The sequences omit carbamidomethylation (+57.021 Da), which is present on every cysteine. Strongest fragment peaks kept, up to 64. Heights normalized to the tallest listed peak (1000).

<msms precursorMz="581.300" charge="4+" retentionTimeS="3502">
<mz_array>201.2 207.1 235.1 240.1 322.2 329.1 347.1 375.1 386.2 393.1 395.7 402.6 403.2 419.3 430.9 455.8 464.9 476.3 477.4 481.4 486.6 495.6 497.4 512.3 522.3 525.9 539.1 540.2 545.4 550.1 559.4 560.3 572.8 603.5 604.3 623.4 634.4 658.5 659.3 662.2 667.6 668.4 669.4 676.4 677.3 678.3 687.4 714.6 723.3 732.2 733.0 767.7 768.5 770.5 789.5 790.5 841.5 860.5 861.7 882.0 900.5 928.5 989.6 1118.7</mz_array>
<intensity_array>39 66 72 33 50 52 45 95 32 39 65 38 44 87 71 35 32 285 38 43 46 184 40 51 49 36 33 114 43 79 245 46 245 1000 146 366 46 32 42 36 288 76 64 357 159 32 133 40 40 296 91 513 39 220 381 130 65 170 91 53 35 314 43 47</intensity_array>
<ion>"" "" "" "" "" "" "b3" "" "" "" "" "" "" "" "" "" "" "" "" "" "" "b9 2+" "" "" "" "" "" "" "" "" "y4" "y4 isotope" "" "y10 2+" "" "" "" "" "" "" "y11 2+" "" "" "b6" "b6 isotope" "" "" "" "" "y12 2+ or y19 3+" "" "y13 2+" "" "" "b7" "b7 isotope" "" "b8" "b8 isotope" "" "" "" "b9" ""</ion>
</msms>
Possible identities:
  KAFTDLLAEQPDATFDDLRR, good, 90%
Matched intensity: 51%
Bond coverage: 7 of 19
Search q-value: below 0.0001

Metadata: Species of origin: Cutibacterium granulosum DSM 20700. The peptides come from proteins digested with trypsin. MS2 spectra: CID, acquired on Orbitrap Fusion Lumos. Fragment tolerance: 0.5 m/z.